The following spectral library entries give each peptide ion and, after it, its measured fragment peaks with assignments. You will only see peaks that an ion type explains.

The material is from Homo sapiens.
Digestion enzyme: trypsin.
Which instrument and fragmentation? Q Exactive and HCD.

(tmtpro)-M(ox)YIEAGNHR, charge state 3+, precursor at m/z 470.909
> 102.055  0.097 imm E
> 110.072  0.832 imm H
> 112.087  0.080 imm R-17
> 136.076  1.000 imm Y
> 158.093  0.161 y1-17
> 175.119  0.617 y1
> 295.152  0.075 y2-17
> 305.214  0.394 whole tag
> 312.178  0.105 y2
> 452.250  0.959 b1
> 483.243  0.163 y4
> 551.315  0.191 b2-64
> 554.280  0.341 y5
> 587.319  0.172 a2
> 615.314  0.395 b2
> 665.311  0.128 y6-18
> 683.323  0.475 y6
Estimated probability: 0.99

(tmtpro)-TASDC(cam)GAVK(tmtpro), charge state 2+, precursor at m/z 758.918
> 305.214  0.317 whole tag
> 378.267  0.125 a1
> 406.262  0.472 b1
> 449.305  0.094 a2
> 451.320  1.000 y1
> 477.299  0.293 b2
> 550.388  0.412 y2
> 564.331  0.164 b3
> 621.425  0.150 y3
> 678.446  0.251 y4
> 679.358  0.637 b4
> 811.392  0.094 a5
> 838.477  0.408 y5
> 839.388  0.194 b5
> 896.410  0.341 b6
> 939.452  0.231 a7
> 953.508  0.137 y6
> 967.447  0.673 b7
> 1040.539  0.153 y7
> 1066.515  0.410 b8
> 1111.576  0.138 y8
Estimated probability: 0.99

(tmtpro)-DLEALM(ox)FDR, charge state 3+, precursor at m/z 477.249
> 102.055  0.390 imm E
> 120.081  0.253 imm F
> 158.092  0.089 y1-17
> 175.119  0.563 y1
> 273.119  0.133 y2-17
> 290.146  0.079 y2
> 305.214  0.119 whole tag
> 420.241  1.000 b1
> 437.214  0.273 y3
> 505.330  0.129 a2
> 520.251  0.572 y4-64
> 533.325  0.501 b2
> 584.249  0.173 y4
> 633.334  0.260 y5-64
> 634.379  0.105 a3
> 662.367  0.628 b3
> 704.371  0.210 y6-64
> 733.404  0.253 b4
Estimated probability: 0.99

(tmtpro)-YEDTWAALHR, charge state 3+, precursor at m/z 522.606
> 102.055  0.069 imm E
> 110.072  0.319 imm H
> 112.087  0.029 imm R-17
> 136.076  0.115 imm Y
> 158.092  0.045 y1-17
> 159.092  1.000 imm W
> 175.119  0.331 y1
> 251.150  0.049 internal-LH
> 295.151  0.127 y2-17
> 305.214  0.085 whole tag
> 312.178  0.120 y2
> 322.187  0.031 internal-ALH
> 368.697  0.036 y6-17^2
> 393.224  0.030 internal-AALH
> 408.235  0.038 y3-17
> 425.262  0.100 y3
> 440.282  0.073 a1
> 468.278  0.239 b1
> 496.299  0.267 y4
> 550.309  0.051 y5-17
> 567.336  0.429 y5
> 597.320  0.148 b2
> 712.347  0.393 b3
> 753.415  0.103 y6
> 785.400  0.040 a4
> 795.384  0.064 b4-18
> 813.394  0.157 b4
Estimated probability: 0.99